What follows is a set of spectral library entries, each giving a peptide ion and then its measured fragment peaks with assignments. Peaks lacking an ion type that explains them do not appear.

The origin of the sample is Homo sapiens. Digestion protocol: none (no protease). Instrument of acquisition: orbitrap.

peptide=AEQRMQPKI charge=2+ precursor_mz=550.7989
84.045 3 "immonium E-H2O",
84.082 6 "immonium K-NH3",
86.097 6 "immonium L/I",
101.072 4 "immonium Q",
102.055 2 "immonium E",
132.102 1 "y1",
173.092 9 "a2",
201.087 8 "b2",
260.197 4 "y2",
357.251 17 "y3",
364.162 2 "b6-NH3²⁺",
544.266 7 "int QRMQ",
616.288 9 "b5",
716.351 19 "a6",
727.315 2 "b6-NH3",
744.344 100 "b6",
841.396 3 "b7",
883.472 2 "y7-NH3",
900.517 16 "y7",
952.467 2 "b8-NH3",
969.487 16 "b8"
Conf.: secure, 99%